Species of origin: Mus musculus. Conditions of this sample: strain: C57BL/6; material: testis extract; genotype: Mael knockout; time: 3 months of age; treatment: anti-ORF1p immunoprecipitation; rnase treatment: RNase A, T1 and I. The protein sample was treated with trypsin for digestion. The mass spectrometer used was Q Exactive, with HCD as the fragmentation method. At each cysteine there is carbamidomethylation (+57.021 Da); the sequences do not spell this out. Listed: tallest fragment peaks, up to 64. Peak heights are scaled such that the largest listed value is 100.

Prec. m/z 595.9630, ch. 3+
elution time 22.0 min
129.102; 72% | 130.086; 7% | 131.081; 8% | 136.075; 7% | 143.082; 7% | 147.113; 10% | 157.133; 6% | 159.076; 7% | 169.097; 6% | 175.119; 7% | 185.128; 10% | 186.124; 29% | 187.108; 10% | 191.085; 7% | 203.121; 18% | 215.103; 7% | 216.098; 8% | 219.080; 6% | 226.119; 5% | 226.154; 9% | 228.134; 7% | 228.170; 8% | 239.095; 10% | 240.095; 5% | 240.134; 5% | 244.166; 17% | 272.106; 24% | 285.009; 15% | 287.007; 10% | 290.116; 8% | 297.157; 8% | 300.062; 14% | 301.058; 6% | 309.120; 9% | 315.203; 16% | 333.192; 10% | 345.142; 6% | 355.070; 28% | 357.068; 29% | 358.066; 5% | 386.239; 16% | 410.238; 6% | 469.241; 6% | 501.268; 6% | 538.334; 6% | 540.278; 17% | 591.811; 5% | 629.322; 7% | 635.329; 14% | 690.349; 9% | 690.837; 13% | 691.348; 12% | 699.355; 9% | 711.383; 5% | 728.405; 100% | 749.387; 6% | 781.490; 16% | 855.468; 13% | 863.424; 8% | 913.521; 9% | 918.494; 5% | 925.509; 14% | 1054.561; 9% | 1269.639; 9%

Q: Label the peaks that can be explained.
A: y1 = 147.113; y3 = 315.203; y4 = 386.239; y5 = 501.268; y6 = 629.322; y9 = 925.509; y10 = 1054.561; y11^2+ = 591.811; y12 = 1269.639; y12^2+ = 635.329; y13^2+ = 699.355; b2 = 159.076; b3 = 290.116; y1-H2O = 129.102; y1-NH3 = 130.086; y13-H2O^2+ = 690.349; y13-NH3^2+ = 690.837; b3-H2O = 272.106; a2 = 131.081; int(APA) = 240.134; int(SQE) = 345.142; int(PKQD) = 469.241; int(PKQDA) = 540.278

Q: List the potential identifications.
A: ASMVQSQEAPKQDAPAK
How sure: 0.98
Also possible: n/a

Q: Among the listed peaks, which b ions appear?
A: b2 and b3.

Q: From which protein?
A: Ribosome-binding protein 1 (Rrbp1, Q99PL5), residues 813 to 829.

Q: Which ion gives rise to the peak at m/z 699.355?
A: m/z 699.355 is labelled y13^2+, which refers to the last 13 residues (QSQEAPKQDAPAK), charge 2+.

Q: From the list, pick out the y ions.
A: y1, y3, y4, y5, y6, y9, y10, y11, y12 and y13.